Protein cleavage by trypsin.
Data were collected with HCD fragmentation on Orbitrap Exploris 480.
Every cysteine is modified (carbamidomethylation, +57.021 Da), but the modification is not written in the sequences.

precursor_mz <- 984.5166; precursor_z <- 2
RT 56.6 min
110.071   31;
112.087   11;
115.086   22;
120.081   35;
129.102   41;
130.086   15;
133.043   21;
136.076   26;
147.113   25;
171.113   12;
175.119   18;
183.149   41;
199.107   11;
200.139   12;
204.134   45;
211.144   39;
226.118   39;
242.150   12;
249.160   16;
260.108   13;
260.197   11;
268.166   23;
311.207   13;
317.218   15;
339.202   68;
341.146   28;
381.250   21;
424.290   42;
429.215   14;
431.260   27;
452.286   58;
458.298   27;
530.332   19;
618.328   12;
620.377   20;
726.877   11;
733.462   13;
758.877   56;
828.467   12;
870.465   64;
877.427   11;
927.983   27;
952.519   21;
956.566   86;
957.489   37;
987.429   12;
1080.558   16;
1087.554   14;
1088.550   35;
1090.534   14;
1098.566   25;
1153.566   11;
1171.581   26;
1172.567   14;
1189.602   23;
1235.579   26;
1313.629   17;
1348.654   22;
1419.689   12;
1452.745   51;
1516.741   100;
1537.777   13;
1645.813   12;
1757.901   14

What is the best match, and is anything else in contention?
LPLGAPALM(ox)MSPQDVNIGK
ID confidence: 0.95

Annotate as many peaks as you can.
129.102 is y1-18, 130.086 is y1-17, 147.113 is y1, 171.113 is internal-LG, 183.149 is a2, 204.134 is y2, 211.144 is b2, 226.118 is internal-PQ, 242.150 is internal-LGA, 268.166 is internal-PLG, 317.218 is y3, 339.202 is internal-PLGA, 341.146 is internal-PQD, 381.250 is b4, 424.290 is a5, 429.215 is internal-PALM(ox), 431.260 is y4, 452.286 is b5, 530.332 is y5, 620.377 is b7, 726.877 is y14-64(2+), 733.462 is b8, 758.877 is y14(2+), 870.465 is y8, 927.983 is y18(2+), 952.519 is precursor-64(2+), 957.489 is y9, 1080.558 is b11-18, 1088.550 is y10, 1098.566 is b11, 1171.581 is y11-64, 1235.579 is y11, 1348.654 is y12, 1419.689 is y13, 1452.745 is y14-64, 1516.741 is y14, 1537.777 is b15, 1757.901 is y17

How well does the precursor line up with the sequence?
The error is -1.7 ppm relative to the theoretical m/z of 984.5183.